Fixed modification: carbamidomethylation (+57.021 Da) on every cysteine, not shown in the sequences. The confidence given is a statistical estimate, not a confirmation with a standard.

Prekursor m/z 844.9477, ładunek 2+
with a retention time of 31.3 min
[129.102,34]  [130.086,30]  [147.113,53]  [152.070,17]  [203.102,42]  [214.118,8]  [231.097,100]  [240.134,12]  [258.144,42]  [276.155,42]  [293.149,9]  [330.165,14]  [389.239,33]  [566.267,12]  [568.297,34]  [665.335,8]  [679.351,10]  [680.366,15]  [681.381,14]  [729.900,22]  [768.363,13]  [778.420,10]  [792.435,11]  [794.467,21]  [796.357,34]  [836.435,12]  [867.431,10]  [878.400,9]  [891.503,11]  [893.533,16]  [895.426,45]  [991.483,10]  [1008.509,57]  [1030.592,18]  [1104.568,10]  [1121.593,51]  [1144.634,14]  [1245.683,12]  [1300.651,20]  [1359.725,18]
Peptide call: unknown
Precursor neutral mass: 1687.881 Da

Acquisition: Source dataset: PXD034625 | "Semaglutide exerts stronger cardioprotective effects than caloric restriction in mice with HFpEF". Origin (species): Mus musculus. The protease here was trypsin. Precursor fragmentation: HCD.